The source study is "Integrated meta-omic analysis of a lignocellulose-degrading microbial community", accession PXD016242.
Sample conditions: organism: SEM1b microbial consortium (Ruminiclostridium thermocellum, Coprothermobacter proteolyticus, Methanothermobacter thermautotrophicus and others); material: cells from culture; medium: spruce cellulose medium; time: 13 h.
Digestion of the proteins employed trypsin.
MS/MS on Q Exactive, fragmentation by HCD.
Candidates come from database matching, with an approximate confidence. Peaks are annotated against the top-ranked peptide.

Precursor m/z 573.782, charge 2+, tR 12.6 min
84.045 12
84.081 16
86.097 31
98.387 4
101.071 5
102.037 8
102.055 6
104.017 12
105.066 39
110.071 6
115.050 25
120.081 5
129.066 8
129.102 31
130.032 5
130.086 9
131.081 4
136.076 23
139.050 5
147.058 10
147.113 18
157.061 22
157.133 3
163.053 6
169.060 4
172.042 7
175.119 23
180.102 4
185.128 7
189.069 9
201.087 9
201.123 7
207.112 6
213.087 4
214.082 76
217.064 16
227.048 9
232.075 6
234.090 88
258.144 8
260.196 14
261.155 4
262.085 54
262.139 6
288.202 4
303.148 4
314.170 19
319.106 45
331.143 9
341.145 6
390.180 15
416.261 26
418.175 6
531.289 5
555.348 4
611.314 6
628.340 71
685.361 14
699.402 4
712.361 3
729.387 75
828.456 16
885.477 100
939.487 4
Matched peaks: 885.477 y8; 234.090 a2; 729.387 y6; 628.340 y5; 262.085 b2; 319.106 b3; 86.097 imm L/I; 416.261 y3; 175.119 y1; 828.456 y7; 390.180 a4; 84.045 imm Q-17; 331.143 internal C[Propionamide]GV; 258.144 internal GVT; 201.123 internal VT; 232.075 internal C[Propionamide]G; 611.314 y5-17; 418.175 b4; 341.145 internal PDQ; 101.071 imm Q; 531.289 y4; 213.087 internal PD; 288.202 y2; 712.361 y6-17
Sequence: SC[Propionamide]GVTPDQIR
P(correct): 75%